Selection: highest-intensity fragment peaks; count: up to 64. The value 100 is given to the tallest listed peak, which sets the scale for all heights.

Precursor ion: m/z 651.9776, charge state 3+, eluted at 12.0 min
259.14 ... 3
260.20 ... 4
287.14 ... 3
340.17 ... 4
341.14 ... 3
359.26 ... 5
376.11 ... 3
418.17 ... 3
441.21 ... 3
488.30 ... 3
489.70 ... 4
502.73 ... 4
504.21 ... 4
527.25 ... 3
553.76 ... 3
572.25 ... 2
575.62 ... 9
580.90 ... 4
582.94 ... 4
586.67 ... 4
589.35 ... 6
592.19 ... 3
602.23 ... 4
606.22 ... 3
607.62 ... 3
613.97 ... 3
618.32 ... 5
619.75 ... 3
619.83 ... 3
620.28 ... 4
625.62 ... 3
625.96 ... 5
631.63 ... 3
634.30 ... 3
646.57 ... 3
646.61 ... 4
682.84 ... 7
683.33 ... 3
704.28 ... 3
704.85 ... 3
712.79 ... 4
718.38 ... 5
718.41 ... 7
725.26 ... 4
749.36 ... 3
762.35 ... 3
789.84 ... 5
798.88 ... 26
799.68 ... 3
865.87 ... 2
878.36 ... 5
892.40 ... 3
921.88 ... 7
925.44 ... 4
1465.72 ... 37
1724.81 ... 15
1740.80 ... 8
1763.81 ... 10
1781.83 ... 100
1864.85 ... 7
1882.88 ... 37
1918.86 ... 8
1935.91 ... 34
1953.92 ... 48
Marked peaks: 260.20 = y2, 340.17 = b4-H2O, 341.14 = b4-NH3, 359.26 = y3, 488.30 = y4, 502.73 = b9++, 572.25 = b6-H2O, 589.35 = y5, 618.32 = y10++, 682.84 = y11++, 718.41 = y6, 798.88 = y13++, 1465.72 = y12, 1724.81 = y14, 1763.81 = y15-H2O, 1781.83 = y15, 1864.85 = y16-H2O, 1882.88 = y16, 1953.92 = precursor
Call: ATGQMTERETMETEVIK
ID confidence: near certain, 99%
Formula: C79H136N22O31S2; Intensity explained: 62%; Species: Saccharomyces cerevisiae; Precursor neutral mass: 1952.911 Da; Order not shown by the fragments: R8-E9, T10-M11, I16-K17

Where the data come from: The sample derives from Saccharomyces cerevisiae. The peptides result from digestion with trypsin. Analysis was carried out on timsTOF Pro.